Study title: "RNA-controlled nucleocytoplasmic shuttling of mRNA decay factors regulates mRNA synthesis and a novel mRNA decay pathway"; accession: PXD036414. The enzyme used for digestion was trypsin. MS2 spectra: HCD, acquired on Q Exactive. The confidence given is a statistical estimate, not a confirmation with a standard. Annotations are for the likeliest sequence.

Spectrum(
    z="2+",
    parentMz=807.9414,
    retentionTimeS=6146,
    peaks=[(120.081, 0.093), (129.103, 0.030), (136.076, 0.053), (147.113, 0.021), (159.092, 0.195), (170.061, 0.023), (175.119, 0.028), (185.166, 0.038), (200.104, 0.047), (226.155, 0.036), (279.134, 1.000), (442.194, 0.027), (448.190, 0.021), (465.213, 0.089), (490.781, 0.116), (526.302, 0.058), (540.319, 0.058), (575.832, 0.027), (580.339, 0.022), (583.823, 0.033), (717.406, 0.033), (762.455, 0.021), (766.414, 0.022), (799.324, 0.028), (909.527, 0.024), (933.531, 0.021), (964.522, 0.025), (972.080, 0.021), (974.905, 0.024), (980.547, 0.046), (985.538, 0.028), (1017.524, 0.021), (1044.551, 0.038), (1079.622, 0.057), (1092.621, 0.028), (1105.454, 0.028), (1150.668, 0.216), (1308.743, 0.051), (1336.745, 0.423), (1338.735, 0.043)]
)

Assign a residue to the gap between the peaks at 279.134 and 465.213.
The gap is 186.079, which matches tryptophan (W), residue mass 186.079.

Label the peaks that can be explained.
y2+ +PY 279.13, y3+ +W 465.21, y9+ 1044.55, b8+ 909.53, b9+ +A 980.55, b9++ 490.78, b10+ +V 1079.62, b10++ 540.32, b11+ +A 1150.67, b11++ 575.83, b12+ +W 1336.75, b13++ +P 717.41, a12+ 1308.74, internal QA 200.10, internal PK 226.16, Imm-F 120.08, Imm-Y 136.08, Imm-W 159.09

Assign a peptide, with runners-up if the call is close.
FPKPTPIQAVAWPY
Confidence: 99%
Alternative assignments: n/a

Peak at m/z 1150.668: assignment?
The peak at m/z 1150.668 is the ion b11+, which here means the first 11 residues (FPKPTPIQAVA), charge 1+.